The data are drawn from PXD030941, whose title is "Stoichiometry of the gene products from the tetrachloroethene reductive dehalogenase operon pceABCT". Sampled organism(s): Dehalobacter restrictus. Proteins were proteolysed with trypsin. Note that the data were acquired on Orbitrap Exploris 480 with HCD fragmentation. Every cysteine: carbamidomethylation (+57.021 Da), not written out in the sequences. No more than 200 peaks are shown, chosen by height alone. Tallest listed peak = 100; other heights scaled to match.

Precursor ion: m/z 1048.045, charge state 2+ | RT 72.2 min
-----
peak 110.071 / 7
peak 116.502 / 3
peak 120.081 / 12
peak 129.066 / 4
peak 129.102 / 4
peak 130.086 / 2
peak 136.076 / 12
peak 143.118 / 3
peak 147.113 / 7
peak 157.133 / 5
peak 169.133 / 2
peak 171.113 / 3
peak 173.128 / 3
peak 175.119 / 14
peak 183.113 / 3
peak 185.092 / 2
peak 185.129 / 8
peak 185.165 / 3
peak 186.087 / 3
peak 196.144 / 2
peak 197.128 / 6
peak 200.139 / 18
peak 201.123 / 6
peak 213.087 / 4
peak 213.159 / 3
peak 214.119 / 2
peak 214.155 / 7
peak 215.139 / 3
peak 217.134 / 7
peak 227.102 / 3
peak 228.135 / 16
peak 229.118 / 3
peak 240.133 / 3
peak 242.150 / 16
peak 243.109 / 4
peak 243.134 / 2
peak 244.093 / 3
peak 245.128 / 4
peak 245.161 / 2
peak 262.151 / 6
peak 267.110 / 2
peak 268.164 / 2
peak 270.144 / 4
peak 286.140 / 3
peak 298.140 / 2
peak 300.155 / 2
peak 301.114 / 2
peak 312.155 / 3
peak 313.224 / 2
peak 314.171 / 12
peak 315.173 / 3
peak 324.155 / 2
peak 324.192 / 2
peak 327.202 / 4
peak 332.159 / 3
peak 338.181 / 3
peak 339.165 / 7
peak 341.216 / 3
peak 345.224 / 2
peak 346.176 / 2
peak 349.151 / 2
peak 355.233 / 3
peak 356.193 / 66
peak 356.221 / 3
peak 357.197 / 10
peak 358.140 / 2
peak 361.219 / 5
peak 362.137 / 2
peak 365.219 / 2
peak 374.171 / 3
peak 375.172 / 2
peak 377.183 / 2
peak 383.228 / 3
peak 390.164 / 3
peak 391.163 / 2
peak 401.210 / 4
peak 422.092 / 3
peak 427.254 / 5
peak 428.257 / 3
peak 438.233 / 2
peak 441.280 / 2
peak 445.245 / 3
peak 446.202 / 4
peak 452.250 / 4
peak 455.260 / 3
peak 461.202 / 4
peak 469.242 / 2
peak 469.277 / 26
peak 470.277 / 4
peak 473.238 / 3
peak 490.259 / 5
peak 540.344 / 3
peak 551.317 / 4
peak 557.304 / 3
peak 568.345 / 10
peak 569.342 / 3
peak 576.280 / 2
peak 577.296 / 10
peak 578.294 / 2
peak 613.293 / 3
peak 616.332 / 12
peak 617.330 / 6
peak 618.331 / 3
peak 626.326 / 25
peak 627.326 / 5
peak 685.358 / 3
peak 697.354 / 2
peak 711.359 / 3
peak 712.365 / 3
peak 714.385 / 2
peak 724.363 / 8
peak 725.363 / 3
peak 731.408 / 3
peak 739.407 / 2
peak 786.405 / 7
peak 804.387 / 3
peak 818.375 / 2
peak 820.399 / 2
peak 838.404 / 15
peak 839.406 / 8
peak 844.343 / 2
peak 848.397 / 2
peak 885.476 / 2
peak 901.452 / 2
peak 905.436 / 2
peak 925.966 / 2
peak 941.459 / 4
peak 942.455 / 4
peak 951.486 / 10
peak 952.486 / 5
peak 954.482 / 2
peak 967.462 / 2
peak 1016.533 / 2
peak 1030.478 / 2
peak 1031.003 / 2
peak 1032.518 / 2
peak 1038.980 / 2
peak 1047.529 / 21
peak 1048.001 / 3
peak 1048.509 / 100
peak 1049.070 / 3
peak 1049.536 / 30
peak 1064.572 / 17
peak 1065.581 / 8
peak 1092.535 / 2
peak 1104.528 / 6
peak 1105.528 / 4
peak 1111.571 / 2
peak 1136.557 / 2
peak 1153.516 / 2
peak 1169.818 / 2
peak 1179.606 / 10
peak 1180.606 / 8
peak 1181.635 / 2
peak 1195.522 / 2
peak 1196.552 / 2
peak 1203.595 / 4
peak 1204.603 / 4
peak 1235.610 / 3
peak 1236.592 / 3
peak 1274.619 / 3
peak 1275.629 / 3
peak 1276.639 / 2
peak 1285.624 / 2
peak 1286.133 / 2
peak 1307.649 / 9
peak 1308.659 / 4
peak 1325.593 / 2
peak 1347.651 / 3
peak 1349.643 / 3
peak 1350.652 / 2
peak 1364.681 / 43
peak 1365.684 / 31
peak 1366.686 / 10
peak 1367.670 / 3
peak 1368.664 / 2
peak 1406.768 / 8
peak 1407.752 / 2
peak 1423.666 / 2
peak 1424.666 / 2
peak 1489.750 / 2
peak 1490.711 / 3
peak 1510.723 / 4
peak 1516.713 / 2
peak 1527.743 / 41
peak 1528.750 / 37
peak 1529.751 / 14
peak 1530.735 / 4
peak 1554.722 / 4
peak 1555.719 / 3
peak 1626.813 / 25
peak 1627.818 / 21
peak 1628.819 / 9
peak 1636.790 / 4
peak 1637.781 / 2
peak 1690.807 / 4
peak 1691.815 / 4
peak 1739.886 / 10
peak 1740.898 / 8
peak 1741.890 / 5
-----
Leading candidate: NLQIVYGQDLLNFSEVSR, 0.99
Modified residues: none
Formula: C93H147N25O30
Matched intensity: 53%
Source protein: Asparagine--tRNA ligase (asnS, A0A857DM13)
Interpreted peaks:
mz,ion
120.08,Imm-F
136.08,Imm-Y
175.12,y1
185.17,int IV-CO
186.09,int GQ
200.14,a2
201.12,int DL-CO
213.16,int IV
214.16,int LQ-CO
228.14,b2
229.12,int DL
242.15,int LQ
244.09,int QD
262.15,y2
301.11,int GQD
338.18,b3-H2O
339.17,b3-NH3
341.22,int QIV
349.15,int YGQ
355.23,int LQI
356.19,b3
357.20,b3 isotope
361.22,y3
441.28,a4
452.25,b4-NH3
469.28,b4
470.28,b4 isotope
473.24,y4-NH3
490.26,y4
551.32,b5-NH3
568.35,b5
577.30,y5
714.39,b6-NH3
724.36,y6
725.36,y6 isotope
731.41,b6
820.40,y7-H2O
838.40,y7
839.41,y7 isotope
925.97,y16-NH3^2+
951.49,y8
952.49,y8 isotope
1064.57,y9
1065.58,y9 isotope
1179.61,y10
1180.61,y10 isotope
1307.65,y11
1308.66,y11 isotope
1347.65,y12-NH3
1364.68,y12
1365.68,y12 isotope
1366.69,y12 2nd isotope
1510.72,y13-NH3
1527.74,y13
1528.75,y13 isotope
1529.75,y13 2nd isotope
1626.81,y14
1627.82,y14 isotope
1628.82,y14 2nd isotope
1739.89,y15
1740.90,y15 isotope
1741.89,y15 2nd isotope